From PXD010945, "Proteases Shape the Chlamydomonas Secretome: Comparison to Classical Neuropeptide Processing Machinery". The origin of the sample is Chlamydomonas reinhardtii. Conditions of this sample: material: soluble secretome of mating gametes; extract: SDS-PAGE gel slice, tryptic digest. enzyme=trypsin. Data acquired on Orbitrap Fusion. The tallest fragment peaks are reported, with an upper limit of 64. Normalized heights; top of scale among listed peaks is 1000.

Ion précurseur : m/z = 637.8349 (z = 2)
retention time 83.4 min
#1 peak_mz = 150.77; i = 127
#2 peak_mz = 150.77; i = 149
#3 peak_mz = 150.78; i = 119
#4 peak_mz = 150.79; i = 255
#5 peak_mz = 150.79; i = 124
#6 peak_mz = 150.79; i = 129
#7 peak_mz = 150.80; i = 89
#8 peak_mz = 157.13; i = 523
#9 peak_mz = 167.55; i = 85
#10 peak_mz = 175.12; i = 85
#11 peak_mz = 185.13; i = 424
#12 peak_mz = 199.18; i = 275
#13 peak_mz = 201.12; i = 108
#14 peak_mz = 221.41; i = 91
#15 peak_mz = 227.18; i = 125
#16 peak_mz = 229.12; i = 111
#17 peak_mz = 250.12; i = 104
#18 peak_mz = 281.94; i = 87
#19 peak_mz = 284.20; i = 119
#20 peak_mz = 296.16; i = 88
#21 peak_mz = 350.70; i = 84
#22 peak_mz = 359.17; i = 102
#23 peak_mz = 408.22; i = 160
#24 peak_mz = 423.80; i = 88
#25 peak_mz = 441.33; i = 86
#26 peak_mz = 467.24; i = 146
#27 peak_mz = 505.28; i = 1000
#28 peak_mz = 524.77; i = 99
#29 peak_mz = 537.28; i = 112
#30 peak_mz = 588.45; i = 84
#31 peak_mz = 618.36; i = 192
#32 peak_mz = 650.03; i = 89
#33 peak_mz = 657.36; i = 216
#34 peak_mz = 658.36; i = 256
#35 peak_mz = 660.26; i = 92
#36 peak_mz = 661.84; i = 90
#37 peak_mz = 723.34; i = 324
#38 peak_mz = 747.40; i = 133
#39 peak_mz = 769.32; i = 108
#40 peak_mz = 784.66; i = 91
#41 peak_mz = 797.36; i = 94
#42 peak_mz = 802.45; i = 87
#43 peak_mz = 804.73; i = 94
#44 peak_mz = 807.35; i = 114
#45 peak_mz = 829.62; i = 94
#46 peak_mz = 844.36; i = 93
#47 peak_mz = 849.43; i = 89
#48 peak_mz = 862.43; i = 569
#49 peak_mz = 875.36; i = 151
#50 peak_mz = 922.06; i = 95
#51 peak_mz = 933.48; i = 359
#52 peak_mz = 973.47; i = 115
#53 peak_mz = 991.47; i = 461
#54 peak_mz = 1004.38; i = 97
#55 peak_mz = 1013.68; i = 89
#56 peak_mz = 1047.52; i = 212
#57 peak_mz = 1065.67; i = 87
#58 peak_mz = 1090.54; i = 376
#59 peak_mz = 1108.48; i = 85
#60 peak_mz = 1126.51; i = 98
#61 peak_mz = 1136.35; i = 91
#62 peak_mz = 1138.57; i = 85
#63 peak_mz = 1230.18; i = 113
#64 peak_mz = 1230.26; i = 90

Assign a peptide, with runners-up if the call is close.
ALVEDELPGGFK [99%]

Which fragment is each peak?
505.28 -> y(5); 862.43 -> y(8); 157.13 -> a(2); 991.47 -> y(9); 185.13 -> b(2); 1090.54 -> y(10); 618.36 -> y(6); 408.22 -> y(4); 747.40 -> y(7); 284.20 -> b(3); 973.47 -> y(9)-H2O; 359.17 -> internal PGGF; 849.43 -> b(8)-H2O

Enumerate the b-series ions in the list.
b2 and b3.

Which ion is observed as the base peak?
The peak at m/z 505.28 is the ion y(5), which here means the last 5 residues (PGGFK), charge 1+.

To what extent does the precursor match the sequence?
Theoretical m/z = 637.8350, thus error = -0.1 ppm.